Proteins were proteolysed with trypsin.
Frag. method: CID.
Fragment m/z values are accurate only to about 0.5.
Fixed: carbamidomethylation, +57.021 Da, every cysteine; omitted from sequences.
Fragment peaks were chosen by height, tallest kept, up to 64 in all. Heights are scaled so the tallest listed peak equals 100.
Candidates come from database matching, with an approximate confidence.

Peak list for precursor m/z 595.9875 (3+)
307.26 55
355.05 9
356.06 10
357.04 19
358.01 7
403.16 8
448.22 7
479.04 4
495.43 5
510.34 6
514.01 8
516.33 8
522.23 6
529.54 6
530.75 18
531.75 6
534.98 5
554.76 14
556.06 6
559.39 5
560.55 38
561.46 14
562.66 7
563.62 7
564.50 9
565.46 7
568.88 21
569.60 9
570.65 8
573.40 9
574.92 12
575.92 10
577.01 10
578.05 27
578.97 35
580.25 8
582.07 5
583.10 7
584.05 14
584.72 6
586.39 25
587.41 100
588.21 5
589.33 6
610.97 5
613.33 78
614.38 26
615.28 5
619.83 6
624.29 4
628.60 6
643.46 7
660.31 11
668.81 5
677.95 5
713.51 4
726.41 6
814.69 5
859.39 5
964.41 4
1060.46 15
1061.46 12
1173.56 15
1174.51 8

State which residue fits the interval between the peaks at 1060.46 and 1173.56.
A difference of 113.10 is observed; it matches leucine or isoleucine (L/I), residue mass 113.08.

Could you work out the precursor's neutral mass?
Using (m/z − 1.00728) × 3, the mass is 1784.941 Da.

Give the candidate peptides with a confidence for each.
LGNFVEGNTQIPIIDR [99%]

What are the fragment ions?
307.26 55 y(5)++
355.05 9 unknown
356.06 10 unknown
357.04 19 unknown
358.01 7 unknown
403.16 8 y(3)
448.22 7 unknown
479.04 4 unknown
495.43 5 unknown
510.34 6 unknown
514.01 8 unknown
516.33 8 y(4)
522.23 6 unknown
529.54 6 unknown
530.75 18 b(10)++
531.75 6 unknown
534.98 5 unknown
554.76 14 y(10)-H2O++
556.06 6 unknown
559.39 5 unknown
560.55 38 unknown
561.46 14 unknown
562.66 7 unknown
563.62 7 unknown
564.50 9 unknown
565.46 7 unknown
568.88 21 unknown
569.60 9 unknown
570.65 8 unknown
573.40 9 unknown
574.92 12 unknown
575.92 10 unknown
577.01 10 unknown
578.05 27 unknown
578.97 35 unknown
580.25 8 unknown
582.07 5 unknown
583.10 7 unknown
584.05 14 unknown
584.72 6 unknown
586.39 25 unknown
587.41 100 b(11)++
588.21 5 unknown
589.33 6 unknown
610.97 5 unknown
613.33 78 y(5)
614.38 26 y(5) iso1
615.28 5 unknown
619.83 6 unknown
624.29 4 unknown
628.60 6 y(11)++
643.46 7 unknown
660.31 11 b(6)
668.81 5 unknown
677.95 5 y(12)++
713.51 4 unknown
726.41 6 y(6)
814.69 5 unknown
859.39 5 unknown
964.41 4 unknown
1060.46 15 b(10)
1061.46 12 b(10) iso1
1173.56 15 b(11)
1174.51 8 b(11) iso1

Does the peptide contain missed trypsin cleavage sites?
None.

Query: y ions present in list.
y3, y4, y5, y6, y11 and y12.